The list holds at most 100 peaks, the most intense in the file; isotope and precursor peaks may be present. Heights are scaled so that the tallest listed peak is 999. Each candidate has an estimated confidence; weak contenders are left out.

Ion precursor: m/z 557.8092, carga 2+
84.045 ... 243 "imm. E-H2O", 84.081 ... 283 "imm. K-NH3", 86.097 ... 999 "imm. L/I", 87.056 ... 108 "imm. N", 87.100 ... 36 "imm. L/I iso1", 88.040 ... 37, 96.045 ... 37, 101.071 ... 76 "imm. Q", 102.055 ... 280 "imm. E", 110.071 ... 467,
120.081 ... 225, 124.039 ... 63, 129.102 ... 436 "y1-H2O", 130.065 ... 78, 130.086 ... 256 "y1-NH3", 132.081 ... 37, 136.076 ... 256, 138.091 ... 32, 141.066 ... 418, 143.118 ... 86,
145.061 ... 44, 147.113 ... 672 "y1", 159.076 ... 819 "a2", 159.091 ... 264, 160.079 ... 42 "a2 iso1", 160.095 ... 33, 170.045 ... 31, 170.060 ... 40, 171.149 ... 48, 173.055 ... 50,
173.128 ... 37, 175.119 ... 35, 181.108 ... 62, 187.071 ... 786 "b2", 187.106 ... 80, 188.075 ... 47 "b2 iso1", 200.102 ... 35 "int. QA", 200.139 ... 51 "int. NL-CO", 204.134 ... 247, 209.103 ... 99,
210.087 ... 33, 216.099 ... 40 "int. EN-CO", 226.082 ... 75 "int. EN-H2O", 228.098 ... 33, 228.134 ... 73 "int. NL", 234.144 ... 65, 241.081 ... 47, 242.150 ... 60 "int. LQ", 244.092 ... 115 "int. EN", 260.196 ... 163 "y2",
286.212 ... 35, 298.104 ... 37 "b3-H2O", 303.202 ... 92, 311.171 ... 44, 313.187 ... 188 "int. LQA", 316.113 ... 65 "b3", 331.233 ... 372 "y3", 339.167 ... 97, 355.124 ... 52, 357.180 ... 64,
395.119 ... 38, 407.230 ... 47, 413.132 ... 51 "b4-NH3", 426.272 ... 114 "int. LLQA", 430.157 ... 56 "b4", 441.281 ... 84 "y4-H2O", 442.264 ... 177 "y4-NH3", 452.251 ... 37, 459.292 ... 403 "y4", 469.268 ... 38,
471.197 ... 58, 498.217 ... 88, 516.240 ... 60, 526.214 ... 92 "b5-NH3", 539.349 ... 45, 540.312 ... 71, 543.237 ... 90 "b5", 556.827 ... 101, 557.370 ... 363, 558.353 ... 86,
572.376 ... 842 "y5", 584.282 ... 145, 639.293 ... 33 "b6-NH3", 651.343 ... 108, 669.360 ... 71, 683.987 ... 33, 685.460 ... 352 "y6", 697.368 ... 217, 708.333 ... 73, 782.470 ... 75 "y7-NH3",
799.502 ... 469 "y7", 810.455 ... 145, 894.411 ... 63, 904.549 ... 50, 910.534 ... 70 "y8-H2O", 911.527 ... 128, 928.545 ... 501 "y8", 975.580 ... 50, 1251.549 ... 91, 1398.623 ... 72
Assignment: GEENLLQAIK
Chance of being right: 0.99
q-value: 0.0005 | Protein: Putative auto-transporter adhesin head GIN domain-containing protein (Fjoh_2749, A5FGA3) | Location: 66-75 | Organism: Flavobacterium johnsoniae | Neutral mass: 1113.604 Da

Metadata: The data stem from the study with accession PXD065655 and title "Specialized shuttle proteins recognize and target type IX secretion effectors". This sample is of Flavobacterium johnsoniae origin. Sample details: strain: CJ1827 (streptomycin-resistant derivative of ATCC 17061); material: cell lysate; medium: Casitone Yeast Extract (CYE); extract: anti-GFP co-immunoprecipitation after DSSO cross-linking. Protein cleavage by trypsin. Data were collected on Q Exactive Plus. The peak lists were processed by MaxQuant, which moves fragments of known charge to their 1+ m/z.